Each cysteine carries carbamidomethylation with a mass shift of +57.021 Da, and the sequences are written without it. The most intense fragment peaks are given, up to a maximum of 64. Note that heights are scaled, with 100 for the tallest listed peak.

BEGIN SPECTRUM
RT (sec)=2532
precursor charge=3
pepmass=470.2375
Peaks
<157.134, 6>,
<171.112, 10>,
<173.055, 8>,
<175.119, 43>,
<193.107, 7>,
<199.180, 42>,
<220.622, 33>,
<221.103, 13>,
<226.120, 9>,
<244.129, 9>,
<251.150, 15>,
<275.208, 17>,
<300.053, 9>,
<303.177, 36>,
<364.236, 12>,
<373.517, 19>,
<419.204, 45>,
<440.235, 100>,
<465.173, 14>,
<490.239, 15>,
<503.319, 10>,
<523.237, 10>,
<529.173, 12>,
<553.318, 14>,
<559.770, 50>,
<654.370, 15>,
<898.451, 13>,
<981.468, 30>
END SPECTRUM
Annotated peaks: y(1) = 175.119, y(2) = 303.177, y(3) = 440.235, y(3)^2 = 220.622, y(4) = 553.318, y(5) = 654.370, y(7) = 898.451, y(8)^2 = 523.237, b(3) = 364.236, y(8)-CH4SO = 981.468, a(2) = 199.180, internal-LH = 251.150, internal-HM[Oxidation]ED = 529.173
Match: LLHM[Oxidation]EDTLHQR
Confidence: 99%
Mods: oxidation on M4
Molecular formula: C59H97N19O19S
Calculated mass: 1407.6929 Da
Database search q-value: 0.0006
Neutral mass: 1407.691 Da
Residues the ladder does not order: L1-H3, E5-D6

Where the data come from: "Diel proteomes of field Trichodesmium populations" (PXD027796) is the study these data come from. Recorded for this sample: organism: Trichodesmium; material: colonies of mixed morphology; setting: open ocean surface, subtropical Atlantic; extract: SDS protein extract, tryptic digest. Digestion of the proteins employed trypsin. Acquisition instrument: Q Exactive HF.